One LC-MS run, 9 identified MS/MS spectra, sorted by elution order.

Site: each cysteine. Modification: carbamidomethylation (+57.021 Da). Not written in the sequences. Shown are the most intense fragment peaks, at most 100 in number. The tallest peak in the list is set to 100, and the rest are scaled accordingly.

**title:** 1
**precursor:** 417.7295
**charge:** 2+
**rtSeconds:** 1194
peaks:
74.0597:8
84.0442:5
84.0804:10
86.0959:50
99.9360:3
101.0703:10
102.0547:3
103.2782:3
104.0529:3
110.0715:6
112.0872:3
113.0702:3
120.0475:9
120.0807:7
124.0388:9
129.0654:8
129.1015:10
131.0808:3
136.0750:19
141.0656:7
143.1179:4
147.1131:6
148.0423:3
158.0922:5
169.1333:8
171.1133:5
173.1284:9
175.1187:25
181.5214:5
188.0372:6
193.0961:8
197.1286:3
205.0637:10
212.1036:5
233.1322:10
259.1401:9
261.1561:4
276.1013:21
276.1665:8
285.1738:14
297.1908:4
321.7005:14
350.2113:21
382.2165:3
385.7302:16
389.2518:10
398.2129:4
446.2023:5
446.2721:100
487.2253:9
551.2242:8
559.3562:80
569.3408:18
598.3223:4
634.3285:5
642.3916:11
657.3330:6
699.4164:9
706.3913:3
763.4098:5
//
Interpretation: AGM(+15.99)IGLTR
Reliability: secure, 99%
Next best: none
Neutral mass: 833.444 Da
Order taken from the database: none
Fragment assignments:
immonium T 74.0597
immonium L/I 86.0959
a2 101.0703
immonium M 104.0529
immonium R-NH3 112.0872
b2 129.0654
int(IG-CO) 143.1179
y1-NH3 158.0922
int(IG) 171.1133
y1 175.1187
int(GM(+15.99)) 205.0637
b3-CH4SO 212.1036
y2-NH3 259.1401
b3 276.1013
y2 276.1665
parent-CH4SO++ 385.7302
y3 389.2518
b5 446.2023
y4 446.2721
y5 559.3562
y6-CH4SO 642.3916
y7-CH4SO 699.4164
y6 706.3913
y7 763.4098

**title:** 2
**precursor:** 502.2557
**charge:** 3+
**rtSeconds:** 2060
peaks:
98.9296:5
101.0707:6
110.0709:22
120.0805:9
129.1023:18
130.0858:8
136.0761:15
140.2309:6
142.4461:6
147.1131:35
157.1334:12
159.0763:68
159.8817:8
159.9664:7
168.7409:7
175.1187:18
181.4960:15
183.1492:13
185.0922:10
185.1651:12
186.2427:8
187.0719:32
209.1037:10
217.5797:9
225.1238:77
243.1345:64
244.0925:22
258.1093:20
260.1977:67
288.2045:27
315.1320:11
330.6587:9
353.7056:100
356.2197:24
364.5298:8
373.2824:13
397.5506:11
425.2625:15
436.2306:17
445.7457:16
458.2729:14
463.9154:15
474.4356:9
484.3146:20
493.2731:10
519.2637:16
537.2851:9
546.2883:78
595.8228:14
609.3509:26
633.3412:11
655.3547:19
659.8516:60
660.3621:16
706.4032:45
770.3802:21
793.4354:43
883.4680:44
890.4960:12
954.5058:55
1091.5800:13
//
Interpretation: DAGAVHALDTEHLR
Reliability: secure, 99%
Next best: none
Neutral mass: 1503.745 Da
Order taken from the database: T10-E11
Fragment assignments:
immonium H 110.0709
a2 159.0763
y1 175.1187
b2 187.0719
b3 244.0925
y2 288.2045
b4 315.1320
y3 425.2625
y13+++ 463.9154
y4-NH3 537.2851
y9++ 546.2883
y10++ 595.8228
y5 655.3547
y12++ 659.8516
y6 770.3802
y7 883.4680
y8 954.5058
y9 1091.5800

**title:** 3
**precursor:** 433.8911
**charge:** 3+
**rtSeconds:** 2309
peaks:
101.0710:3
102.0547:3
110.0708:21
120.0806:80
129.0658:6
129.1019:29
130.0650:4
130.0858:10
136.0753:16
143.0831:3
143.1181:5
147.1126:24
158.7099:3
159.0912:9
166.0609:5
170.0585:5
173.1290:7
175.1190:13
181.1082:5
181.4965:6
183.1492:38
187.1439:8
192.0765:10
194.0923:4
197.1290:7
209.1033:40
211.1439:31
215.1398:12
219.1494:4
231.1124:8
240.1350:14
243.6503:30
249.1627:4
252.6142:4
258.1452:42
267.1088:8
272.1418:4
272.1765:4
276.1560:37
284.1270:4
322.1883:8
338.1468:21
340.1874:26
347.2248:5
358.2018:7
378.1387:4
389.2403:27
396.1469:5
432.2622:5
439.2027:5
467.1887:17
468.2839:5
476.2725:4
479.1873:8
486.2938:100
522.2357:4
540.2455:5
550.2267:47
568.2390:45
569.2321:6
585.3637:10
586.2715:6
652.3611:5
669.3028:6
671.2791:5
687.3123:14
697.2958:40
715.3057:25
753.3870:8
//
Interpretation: AHEETFVPLEK
Reliability: secure, 99%
Next best: none
Neutral mass: 1298.651 Da
Order taken from the database: A1-H2
Fragment assignments:
immonium E 102.0547
immonium H 110.0708
immonium F 120.0806
y1-H2O 129.1019
y1-NH3 130.0858
y1 147.1126
a2 181.1082
int(PL-CO) 183.1492
int(VP) 197.1290
b2 209.1033
int(PL) 211.1439
y4++ 243.6503
y2-H2O 258.1452
int(HE) 267.1088
y2 276.1560
b3 338.1468
int(PLE) 340.1874
y6-NH3++ 358.2018
y3 389.2403
b4 467.1887
y4-H2O 468.2839
y4 486.2938
a5 540.2455
b5-H2O 550.2267
b5 568.2390
y5 585.3637
a6 687.3123
b6-H2O 697.2958
b6 715.3057

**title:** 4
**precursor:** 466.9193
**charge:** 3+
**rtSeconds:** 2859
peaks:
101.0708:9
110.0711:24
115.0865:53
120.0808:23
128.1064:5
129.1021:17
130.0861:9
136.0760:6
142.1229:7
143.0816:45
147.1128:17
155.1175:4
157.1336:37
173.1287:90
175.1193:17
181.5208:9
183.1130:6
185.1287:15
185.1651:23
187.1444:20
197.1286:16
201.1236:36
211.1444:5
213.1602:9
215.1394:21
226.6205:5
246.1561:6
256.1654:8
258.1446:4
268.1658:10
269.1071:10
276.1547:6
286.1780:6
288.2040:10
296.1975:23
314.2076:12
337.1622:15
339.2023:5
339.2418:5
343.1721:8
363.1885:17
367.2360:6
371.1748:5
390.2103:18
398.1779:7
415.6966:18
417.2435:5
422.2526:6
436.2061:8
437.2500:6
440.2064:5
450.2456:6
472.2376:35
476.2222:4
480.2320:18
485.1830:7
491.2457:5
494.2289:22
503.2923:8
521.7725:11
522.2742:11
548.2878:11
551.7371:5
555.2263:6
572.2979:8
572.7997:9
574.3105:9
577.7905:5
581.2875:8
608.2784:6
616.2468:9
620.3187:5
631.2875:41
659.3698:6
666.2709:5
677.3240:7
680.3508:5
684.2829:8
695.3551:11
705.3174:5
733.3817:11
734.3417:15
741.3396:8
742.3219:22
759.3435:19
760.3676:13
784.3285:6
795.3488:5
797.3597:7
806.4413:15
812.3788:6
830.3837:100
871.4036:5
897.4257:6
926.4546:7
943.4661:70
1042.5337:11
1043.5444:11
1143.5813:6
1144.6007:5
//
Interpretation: AALTVIAQHMSEK
Reliability: secure, 99%
Next best: none
Neutral mass: 1397.736 Da
Order taken from the database: none
Fragment assignments:
immonium Q 101.0708
immonium H 110.0711
a2 115.0865
y1-H2O 129.1021
y1-NH3 130.0861
b2 143.0816
y1 147.1128
int(AL-CO) 157.1336
int(TV-CO) 173.1287
int(TV-H2O) 183.1130
int(AL) 185.1287
int(VI-CO) 185.1651
int(LT-CO) 187.1444
int(LT-H2O) 197.1286
int(TV) 201.1236
int(VI) 213.1602
int(LT) 215.1394
b3 256.1654
y2-H2O 258.1446
int(ALT-H2O) 268.1658
int(HM) 269.1071
y2 276.1547
int(ALT) 286.1780
int(LTV-H2O) 296.1975
int(LTV) 314.2076
int(AQH) 337.1622
b4-H2O 339.2023
y3 363.1885
y6-H2O++ 371.1748
y7++ 415.6966
int(IAQH) 450.2456
y8++ 472.2376
y4-H2O 476.2222
int(HMSE) 485.1830
y4 494.2289
y9++ 521.7725
y9++ isotope 522.2742
y10++ 572.2979
y10++ isotope 572.7997
y11-NH3++ 620.3187
y5 631.2875
y6-H2O 741.3396
y6-NH3 742.3219
y6 759.3435
y7-H2O 812.3788
y7 830.3837
y8 943.4661
y9 1042.5337
y9 isotope 1043.5444
y10 1143.5813

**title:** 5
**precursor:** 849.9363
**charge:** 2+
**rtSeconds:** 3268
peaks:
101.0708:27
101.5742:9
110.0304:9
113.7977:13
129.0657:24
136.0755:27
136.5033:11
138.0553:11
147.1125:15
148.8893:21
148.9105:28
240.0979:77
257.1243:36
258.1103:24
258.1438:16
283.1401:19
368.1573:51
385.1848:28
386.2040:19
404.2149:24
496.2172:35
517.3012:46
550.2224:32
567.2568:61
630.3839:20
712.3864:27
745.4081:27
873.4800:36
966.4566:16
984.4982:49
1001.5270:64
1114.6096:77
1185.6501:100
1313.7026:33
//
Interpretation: EQQQALQQDLLQEK
Reliability: secure, 99%
Next best: none
Neutral mass: 1697.858 Da
Order taken from the database: E1-Q2, Q12-E13
Fragment assignments:
immonium Q 101.0708
y1 147.1125
b2-H2O 240.0979
int(QQ) 257.1243
b2 258.1103
y2-H2O 258.1438
b3-H2O 368.1573
int(QQQ) 385.1848
y3-H2O 386.2040
y3 404.2149
b4-H2O 496.2172
y4 517.3012
b5-H2O 567.2568
y5 630.3839
y12-H2O++ 712.3864
y6 745.4081
y7 873.4800
y8-NH3 984.4982
y8 1001.5270
y9 1114.6096
y10 1185.6501
y11 1313.7026

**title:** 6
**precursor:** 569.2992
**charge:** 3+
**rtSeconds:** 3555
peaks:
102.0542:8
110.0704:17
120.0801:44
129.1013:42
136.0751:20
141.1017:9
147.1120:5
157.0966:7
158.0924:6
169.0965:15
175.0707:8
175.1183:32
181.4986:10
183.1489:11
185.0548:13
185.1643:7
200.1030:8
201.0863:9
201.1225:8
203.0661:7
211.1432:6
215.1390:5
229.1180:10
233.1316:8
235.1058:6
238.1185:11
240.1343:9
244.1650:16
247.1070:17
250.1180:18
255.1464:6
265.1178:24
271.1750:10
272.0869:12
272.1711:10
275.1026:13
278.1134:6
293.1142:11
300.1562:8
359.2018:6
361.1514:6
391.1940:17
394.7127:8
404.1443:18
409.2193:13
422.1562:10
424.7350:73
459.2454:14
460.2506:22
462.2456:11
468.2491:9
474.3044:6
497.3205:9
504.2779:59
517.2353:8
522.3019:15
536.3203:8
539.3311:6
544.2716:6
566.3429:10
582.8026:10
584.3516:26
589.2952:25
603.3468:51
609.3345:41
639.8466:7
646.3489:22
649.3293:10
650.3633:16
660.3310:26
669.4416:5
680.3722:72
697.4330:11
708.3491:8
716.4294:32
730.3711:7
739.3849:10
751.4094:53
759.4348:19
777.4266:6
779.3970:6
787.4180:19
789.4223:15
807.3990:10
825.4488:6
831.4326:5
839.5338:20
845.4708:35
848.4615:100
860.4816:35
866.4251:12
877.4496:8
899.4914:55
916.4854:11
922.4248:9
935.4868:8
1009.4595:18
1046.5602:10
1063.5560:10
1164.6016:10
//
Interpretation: RLVQSLSDFAETSPR
Reliability: secure, 99%
Next best: none
Neutral mass: 1704.876 Da
Order taken from the database: R1-Q4
Fragment assignments:
immonium E 102.0542
immonium F 120.0801
y1-NH3 158.0924
y1 175.1183
y2-NH3 255.1464
y2 272.1711
y3 359.2018
y4 460.2506
b4 497.3205
b5-H2O 566.3429
b5 584.3516
y5 589.2952
y6 660.3310
a6 669.4416
b6 697.4330
y7 807.3990
b8 899.4914
y8 922.4248
y9 1009.4595
b9 1046.5602

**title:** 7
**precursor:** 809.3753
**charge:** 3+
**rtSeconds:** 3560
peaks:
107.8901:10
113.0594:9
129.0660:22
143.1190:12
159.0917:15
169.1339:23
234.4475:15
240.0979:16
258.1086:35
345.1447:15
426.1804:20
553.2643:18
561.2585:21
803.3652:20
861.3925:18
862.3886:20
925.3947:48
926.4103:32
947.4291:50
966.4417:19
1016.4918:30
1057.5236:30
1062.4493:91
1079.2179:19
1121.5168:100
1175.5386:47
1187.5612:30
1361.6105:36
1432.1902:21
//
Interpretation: GAESVNEGLTISM(+15.99)PVNEETGM(+15.99)TK
Reliability: probable, 90%
Next best: none
Neutral mass: 2425.104 Da
Order taken from the database: G1-A2, V5-M13, P14-V15, N16-E18, T19-K23
Fragment assignments:
b2 129.0660
b3-H2O 240.0979
b3 258.1086
b4 345.1447
y5 553.2643
y10++ 561.2585
parent-H2O+++ 803.3652
y8-CH4SO 861.3925
y8-CH4SO isotope 862.3886
y8 925.3947
y10-CH4SO 1057.5236
y10 1121.5168

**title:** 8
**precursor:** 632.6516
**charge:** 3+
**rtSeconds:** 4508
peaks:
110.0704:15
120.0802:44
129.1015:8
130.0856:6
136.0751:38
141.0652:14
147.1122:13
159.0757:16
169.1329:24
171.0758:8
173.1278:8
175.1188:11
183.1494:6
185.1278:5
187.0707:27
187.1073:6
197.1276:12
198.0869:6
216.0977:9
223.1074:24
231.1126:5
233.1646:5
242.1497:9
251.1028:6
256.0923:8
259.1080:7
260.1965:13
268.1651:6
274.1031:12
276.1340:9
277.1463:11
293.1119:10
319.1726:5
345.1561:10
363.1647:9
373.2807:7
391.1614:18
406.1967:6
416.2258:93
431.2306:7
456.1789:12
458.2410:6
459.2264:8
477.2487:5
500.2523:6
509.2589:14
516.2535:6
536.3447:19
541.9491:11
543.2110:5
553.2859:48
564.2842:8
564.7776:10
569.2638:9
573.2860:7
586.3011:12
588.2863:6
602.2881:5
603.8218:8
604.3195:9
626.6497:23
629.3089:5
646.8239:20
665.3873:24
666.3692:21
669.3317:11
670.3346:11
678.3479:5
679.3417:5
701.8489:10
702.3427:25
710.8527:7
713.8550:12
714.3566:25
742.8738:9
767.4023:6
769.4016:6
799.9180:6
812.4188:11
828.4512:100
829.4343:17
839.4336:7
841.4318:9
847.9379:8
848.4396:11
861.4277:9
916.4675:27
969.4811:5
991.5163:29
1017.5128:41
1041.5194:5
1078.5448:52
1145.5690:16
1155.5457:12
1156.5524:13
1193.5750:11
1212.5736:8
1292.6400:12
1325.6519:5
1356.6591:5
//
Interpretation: QSFLQFQTSYLHPSGR
Reliability: secure, 99%
Next best: none
Neutral mass: 1894.933 Da
Order taken from the database: Q1-S2, S14-G15
Fragment assignments:
immonium H 110.0704
immonium F 120.0802
immonium Y 136.0751
y1 175.1188
b2-H2O 198.0869
b2 216.0977
int(SY-CO) 223.1074
int(LQ) 242.1497
int(SY) 251.1028
int(QF) 276.1340
y5++ 277.1463
y3 319.1726
b3-H2O 345.1561
b3 363.1647
y4 416.2258
b4-H2O 458.2410
b4-NH3 459.2264
y9-H2O++ 500.2523
y9++ 509.2589
y5 553.2859
y10-H2O++ 564.2842
y10-NH3++ 564.7776
y10++ 573.2860
b5-H2O 586.3011
parent-H2O+++ 626.6497
y11++ 646.8239
y6 666.3692
y12-H2O++ 701.8489
y12-NH3++ 702.3427
y12++ 710.8527
y13++ 767.4023
y7 829.4343
b15++ 861.4277
y8 916.4675
y9 1017.5128
y10 1145.5690
b10-H2O 1212.5736
y11 1292.6400
b11-H2O 1325.6519

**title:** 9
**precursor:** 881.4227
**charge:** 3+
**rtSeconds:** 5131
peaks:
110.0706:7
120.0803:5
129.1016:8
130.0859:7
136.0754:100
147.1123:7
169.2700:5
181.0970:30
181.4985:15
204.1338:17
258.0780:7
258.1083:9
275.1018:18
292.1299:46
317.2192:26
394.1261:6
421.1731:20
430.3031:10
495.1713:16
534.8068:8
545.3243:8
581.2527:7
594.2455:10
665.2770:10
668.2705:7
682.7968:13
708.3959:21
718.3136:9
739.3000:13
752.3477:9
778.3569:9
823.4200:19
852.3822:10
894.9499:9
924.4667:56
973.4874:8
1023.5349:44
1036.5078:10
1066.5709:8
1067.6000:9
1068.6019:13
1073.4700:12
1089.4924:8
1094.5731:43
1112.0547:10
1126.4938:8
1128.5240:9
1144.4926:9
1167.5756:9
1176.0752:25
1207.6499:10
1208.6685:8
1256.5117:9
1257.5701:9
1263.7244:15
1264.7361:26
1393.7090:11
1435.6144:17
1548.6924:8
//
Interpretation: YQEYISAHEQDALAVTDYDILGK
Reliability: secure, 99%
Next best: none
Neutral mass: 2641.246 Da
Order taken from the database: Y1-Q2, Y4-I5, S6-Q10
Fragment assignments:
immonium H 110.0706
y1-H2O 129.1016
y1-NH3 130.0859
immonium Y 136.0754
y1 147.1123
y2 204.1338
int(QE) 258.1083
b2-NH3 275.1018
b2 292.1299
y3 317.2192
int(DYD) 394.1261
b3 421.1731
y4 430.3031
int(TDYD) 495.1713
y5 545.3243
b11++ 682.7968
y6 708.3959
b12++ 718.3136
y7 823.4200
y8 924.4667
y18++ 973.4874
y9 1023.5349
y10 1094.5731
y21-NH3++ 1167.5756
y21++ 1176.0752
y11 1207.6499
y13 1393.7090
b12 1435.6144
b13 1548.6924

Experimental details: The analysed material came from Toxoplasma gondii ME49. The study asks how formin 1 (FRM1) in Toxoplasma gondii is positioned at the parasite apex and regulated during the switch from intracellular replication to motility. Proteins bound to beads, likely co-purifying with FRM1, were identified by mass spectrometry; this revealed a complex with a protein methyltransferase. The sample: strain: ME49; extract: in-gel tryptic digest. The protease here was trypsin. Instrument of acquisition: Orbitrap Eclipse.